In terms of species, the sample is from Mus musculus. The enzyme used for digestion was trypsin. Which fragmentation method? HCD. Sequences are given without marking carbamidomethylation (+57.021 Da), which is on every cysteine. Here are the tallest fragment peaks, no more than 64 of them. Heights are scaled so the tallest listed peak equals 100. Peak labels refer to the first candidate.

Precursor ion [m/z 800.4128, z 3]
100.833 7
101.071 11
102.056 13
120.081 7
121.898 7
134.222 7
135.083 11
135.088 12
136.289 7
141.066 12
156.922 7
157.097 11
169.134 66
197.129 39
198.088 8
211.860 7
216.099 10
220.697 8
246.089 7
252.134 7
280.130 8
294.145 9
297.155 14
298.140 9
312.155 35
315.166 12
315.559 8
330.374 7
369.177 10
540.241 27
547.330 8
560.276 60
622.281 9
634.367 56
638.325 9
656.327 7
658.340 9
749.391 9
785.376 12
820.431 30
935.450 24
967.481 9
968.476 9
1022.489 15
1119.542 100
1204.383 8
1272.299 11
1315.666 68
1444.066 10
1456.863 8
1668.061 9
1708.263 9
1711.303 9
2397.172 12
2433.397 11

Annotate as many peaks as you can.
547.330 is y4, 634.367 is y5 +S, 749.391 is y6 +D, 820.431 is y7 +A, 935.450 is y8 +D, 1022.489 is y9 +S, 1119.542 is y10 +P, 560.276 is y10 2+, 1315.666 is y12 +PV, 658.340 is y12 2+, 216.099 is b2 +QS, 315.166 is b3 +V, 656.327 is b7, 785.376 is b8 +E, 198.088 is b2-H2O, 297.155 is b3-H2O, 298.140 is b3-NH3, 369.177 is b4-NH3, 540.241 is b6-NH3, 638.325 is b7-H2O, 967.481 is b10-H2O, 968.476 is b10-NH3, 101.071 is a1, 157.097 is int. GV, 169.134 is int. VP-CO, 197.129 is int. VP, 102.056 is immonium E, 120.081 is immonium F

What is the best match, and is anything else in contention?
QSVANGVEISVPVPSDADSPRFK
How sure: very high, 99%
Alternative assignments: n/a